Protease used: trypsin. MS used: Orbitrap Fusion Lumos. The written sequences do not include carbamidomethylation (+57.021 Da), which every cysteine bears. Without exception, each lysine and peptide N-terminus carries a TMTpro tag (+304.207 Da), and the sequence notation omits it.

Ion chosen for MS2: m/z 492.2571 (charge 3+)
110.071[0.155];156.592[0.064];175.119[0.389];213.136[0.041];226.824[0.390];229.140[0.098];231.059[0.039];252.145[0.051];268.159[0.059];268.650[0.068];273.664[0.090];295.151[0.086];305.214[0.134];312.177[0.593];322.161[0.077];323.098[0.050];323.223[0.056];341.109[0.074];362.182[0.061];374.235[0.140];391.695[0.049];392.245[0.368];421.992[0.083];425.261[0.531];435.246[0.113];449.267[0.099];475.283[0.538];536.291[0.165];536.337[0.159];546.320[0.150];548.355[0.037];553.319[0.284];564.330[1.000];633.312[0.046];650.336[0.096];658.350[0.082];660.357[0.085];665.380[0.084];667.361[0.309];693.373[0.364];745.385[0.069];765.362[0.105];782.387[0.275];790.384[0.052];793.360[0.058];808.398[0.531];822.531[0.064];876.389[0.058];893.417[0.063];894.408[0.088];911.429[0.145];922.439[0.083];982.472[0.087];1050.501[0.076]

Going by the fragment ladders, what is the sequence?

The 3+ precursor ion, m/z 492.2571, has neutral mass 1473.749 Da.

y series from the C-terminal end, starting value H2O + H+ (19.018):
y1 175.119: +156.101 = R
y2 312.177: +137.058 = H
y3 425.261: +113.084 = L/I
y4 553.319: +128.058 = Q
y5 667.361: +114.042 = N
y6 782.387: +115.026 = D
y7 911.429: +129.042 = E
y8 982.472: +71.043 = A
What remains between the final y ion and the whole peptide (MH+)? 492.28 = a mass that would fit G + M, or S + T, after taking off the terminal +304.21

b ladder, starting at 1.007 for a proton, read from the N-terminus:
b1 392.245: +391.238 = S with the terminal +304.21
b3 564.330: +172.085 = a mass that would fit A + T
b4 693.373: +129.043 = E
b5 808.398: +115.025 = D
b6 922.439: +114.041 = N
b7 1050.501: +128.062 = Q
Remaining mass between the last b ion and MH+ - H2O: 406.25 = an unassigned stretch

The complement of y 982.472 lies 101.05 from b 392.245: T

So the match is STAEDNQIHR, and its mass works out to 1473.750 Da. Note that the steps do not separate L from I.

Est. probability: 99%
Labelled peaks: 110.071 Imm-H, 156.592 y2^2, 175.119 y1, 213.136 y3^2, 268.650 y4-NH3^2, 295.151 y2-NH3, 305.214 cleaved tag, 312.177 y2, 391.695 y6^2, 392.245 b1, 425.261 y3, 475.283 b2-H2O, 536.291 y4-NH3, 536.337 a3, 546.320 b3-H2O, 553.319 y4, 564.330 b3, 650.336 y5-NH3, 665.380 a4, 667.361 y5, 693.373 b4, 765.362 y6-NH3, 782.387 y6, 790.384 b5-H2O, 808.398 b5, 893.417 y7-H2O, 894.408 y7-NH3, 911.429 y7, 922.439 b6, 982.472 y8, 1050.501 b7